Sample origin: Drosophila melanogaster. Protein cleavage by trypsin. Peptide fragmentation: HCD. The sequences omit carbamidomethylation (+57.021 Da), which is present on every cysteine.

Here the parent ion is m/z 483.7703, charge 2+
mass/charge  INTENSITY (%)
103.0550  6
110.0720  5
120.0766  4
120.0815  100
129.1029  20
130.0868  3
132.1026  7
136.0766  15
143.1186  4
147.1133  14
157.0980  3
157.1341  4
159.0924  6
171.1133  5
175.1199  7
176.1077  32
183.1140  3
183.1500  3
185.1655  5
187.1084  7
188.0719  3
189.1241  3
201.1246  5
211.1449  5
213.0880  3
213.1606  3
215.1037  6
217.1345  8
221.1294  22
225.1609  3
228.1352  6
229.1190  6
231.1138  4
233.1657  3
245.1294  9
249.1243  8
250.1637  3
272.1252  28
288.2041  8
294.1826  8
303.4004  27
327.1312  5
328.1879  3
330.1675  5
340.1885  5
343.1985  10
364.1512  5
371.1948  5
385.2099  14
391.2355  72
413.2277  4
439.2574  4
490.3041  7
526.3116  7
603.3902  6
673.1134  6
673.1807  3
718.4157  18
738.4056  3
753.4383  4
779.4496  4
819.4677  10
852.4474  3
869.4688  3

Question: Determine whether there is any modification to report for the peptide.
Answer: None to report.

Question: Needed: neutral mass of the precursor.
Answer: Take the m/z, subtract 1.00728, multiply what remains by 2, and you get 965.526 Da.

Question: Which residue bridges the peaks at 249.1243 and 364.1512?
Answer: A gap of 115.0269 fits aspartate (D), residue mass 115.0269.

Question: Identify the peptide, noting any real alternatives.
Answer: FTDLVPFK [99%]

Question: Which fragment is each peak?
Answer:
120.0815,imm F
391.2355,y3
221.1294,a2
129.1029,y1-H2O
718.4157,y6
147.1133,y1
819.4677,y7
245.1294,internal PF
217.1345,internal PF-CO
294.1826,y2
249.1243,b2
490.3041,y4
603.3902,y5
229.1190,internal DL
185.1655,internal LV-CO
364.1512,b3
201.1246,internal DL-CO
330.1675,internal TDL
231.1138,b2-H2O
130.0868,y1-NH3
213.1606,internal LV
328.1879,internal DLV

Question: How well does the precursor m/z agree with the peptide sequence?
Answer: By calculation the m/z is 483.7684, which means an error of +4.0 ppm.

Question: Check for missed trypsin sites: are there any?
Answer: No missed cleavages.

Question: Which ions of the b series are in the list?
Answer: b2 and b3.